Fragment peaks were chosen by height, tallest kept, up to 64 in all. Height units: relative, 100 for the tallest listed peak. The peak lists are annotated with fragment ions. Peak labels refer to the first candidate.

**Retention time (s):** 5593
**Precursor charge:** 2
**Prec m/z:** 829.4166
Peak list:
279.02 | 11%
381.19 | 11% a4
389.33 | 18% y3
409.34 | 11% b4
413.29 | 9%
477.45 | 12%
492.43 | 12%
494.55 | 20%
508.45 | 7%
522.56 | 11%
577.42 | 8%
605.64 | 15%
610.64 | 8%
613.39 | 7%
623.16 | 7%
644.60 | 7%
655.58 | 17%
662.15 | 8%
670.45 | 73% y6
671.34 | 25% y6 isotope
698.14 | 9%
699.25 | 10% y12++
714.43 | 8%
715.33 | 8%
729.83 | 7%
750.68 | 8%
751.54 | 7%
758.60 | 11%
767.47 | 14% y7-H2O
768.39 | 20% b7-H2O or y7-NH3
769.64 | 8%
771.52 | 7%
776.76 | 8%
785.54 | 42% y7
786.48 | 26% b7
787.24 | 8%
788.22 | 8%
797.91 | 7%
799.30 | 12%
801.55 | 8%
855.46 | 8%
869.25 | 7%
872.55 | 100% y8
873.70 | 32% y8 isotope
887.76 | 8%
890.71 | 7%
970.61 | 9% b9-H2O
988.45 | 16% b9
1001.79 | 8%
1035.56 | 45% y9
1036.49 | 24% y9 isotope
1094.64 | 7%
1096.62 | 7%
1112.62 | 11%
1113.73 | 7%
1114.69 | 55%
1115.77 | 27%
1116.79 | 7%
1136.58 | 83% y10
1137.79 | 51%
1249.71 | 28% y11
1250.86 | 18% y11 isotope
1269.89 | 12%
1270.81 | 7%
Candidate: GFGFITYSDPAIVDR (confidence 99%)
Chemical formula: C77H112N18O23
Backbone bonds with an ion: 8 of 14
Neutral mass: 1656.819 Da
Residues the ladder does not order: G1-G3, P10-I12, V13-R15

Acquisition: Species in the dataset: Triticum aestivum and [Pennisetum] glaucum subsp. monodii. SDS/phenol protein extraction, SDS-PAGE pre-fractionation, in-gel trypsin digestion; 1 µg peptides on EASY-Spray C18 50 cm column, 90 min gradient, nESI-MS/MS on LTQ Orbitrap Elite, top-20 CID data-dependent acquisition; NSAF label-free quantification. Recorded for this sample: extract: total protein, SDS-PAGE pre-fractionated, in-gel tryptic digest. Protease used: trypsin. The mass spectrometer used was LTQ Orbitrap Elite, with CID as the fragmentation method. Expect fragment mass errors of up to 0.5 m/z.